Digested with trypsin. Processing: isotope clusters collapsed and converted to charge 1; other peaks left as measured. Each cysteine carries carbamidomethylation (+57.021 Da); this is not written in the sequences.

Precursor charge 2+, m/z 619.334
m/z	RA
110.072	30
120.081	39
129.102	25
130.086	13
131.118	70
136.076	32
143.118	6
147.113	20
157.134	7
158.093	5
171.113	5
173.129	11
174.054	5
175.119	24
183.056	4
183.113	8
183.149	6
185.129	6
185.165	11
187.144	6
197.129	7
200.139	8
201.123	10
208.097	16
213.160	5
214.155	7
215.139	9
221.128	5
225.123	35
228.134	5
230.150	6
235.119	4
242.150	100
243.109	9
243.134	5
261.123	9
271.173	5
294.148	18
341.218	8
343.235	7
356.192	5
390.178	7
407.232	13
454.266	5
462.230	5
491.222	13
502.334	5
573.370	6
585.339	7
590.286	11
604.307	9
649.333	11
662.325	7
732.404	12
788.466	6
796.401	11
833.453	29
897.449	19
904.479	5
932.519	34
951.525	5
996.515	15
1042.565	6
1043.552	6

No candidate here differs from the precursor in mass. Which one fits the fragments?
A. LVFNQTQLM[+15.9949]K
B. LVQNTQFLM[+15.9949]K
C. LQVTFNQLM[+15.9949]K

Chosen: C (LQVTFNQLM[+15.9949]K). Totals of matched b and y ions: 4 for A, 6 for B and 9 for C.

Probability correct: 0.99
Peak assignments:
m/z 120.08: immonium F
m/z 129.10: y1-H2O
m/z 130.09: y1-NH3
m/z 147.11: y1
m/z 214.16: a2
m/z 225.12: b2-NH3
m/z 230.15: y2-CH4SO
m/z 242.15: b2
m/z 294.15: y2
m/z 341.22: b3
m/z 343.24: y3-CH4SO
m/z 356.19: int(NQL)
m/z 390.18: int(FNQ)
m/z 407.23: y3
m/z 491.22: int(TFNQ)
m/z 585.34: y5-CH4SO
m/z 649.33: y5
m/z 732.40: y6-CH4SO
m/z 796.40: y6
m/z 833.45: y7-CH4SO
m/z 897.45: y7
m/z 932.52: y8-CH4SO
m/z 996.52: y8